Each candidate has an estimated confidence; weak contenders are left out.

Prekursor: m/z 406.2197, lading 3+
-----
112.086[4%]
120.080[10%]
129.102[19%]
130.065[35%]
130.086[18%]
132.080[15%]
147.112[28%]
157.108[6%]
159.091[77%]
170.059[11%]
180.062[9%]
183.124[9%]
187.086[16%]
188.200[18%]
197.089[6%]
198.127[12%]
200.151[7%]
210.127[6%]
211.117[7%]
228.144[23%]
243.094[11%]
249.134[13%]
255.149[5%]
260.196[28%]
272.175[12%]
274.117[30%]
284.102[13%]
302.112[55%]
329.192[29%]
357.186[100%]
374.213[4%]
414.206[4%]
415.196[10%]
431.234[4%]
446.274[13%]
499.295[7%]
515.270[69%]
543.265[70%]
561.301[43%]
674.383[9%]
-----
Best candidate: RAEWIDWIK
Reliability: 0.99
Other candidates: none in contention
PTMs: none; Formula: C58H85N15O14; Precursor neutral mass: 1215.637 Da
Explained peaks:
- b3, 357.186
- imm. W, 159.091
- b4, 543.265
- a4, 515.270
- int DW, 302.112
- y4, 561.301
- int DW-CO, 274.117
- a3, 329.192
- y1, 147.112
- y2, 260.196
- b2, 228.144
- y1-H2O, 129.102
- y1-NH3, 130.086
- y3, 446.274
- int WID, 415.196
- y5, 674.383
- b2-NH3, 211.117
- a2, 200.151
- imm. R-NH3, 112.086

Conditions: The protein sample was treated with trypsin for digestion. The mass spectrometer used for acquisition was Q Exactive. Fragment peaks have been charge-reduced to 1+ wherever their charge could be determined.